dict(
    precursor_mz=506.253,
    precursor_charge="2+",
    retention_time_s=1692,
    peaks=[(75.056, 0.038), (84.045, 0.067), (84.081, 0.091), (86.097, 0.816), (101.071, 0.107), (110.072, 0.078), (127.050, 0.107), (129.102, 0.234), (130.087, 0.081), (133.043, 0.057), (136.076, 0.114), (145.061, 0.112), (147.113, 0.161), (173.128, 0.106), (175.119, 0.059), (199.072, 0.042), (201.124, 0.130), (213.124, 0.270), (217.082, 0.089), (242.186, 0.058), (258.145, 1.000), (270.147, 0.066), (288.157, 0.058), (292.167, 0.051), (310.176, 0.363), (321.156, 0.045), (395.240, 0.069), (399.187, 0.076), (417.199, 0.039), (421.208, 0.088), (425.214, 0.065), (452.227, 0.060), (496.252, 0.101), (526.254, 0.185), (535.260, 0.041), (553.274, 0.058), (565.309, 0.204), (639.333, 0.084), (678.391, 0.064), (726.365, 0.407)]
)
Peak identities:
imm(E-H2O)	84.045
imm(K-NH3)	84.081
imm(L/I)	86.097
y1-H2O+	129.102
y1-NH3+	130.087
imm(Y)	136.076
a1+	145.061
y1+	147.113
internal IS-CO	173.128
internal SE-H2O	199.072
internal IS	201.124
internal SE	217.082
a2+	258.145
internal SLS-H2O	270.147
internal SLS	288.157
y2-H2O+	292.167
y2+	310.176
internal SLSE	417.199
y3-H2O+	421.208
y4+	526.254
y5+	639.333
y6+	726.365
Candidates, best first:
* (cam)-DISLSEYK (70%)
Precursor neutral mass: 1010.491 Da

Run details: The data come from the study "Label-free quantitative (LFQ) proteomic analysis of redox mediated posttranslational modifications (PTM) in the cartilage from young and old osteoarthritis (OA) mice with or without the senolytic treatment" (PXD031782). organism=Mus musculus. Experimental condition: strain: C57BL/6; material: knee joint cartilage; health: osteoarthritis (anterior cruciate ligament transection). Proteolytic enzyme: trypsin. MS/MS acquired on Q Exactive HF.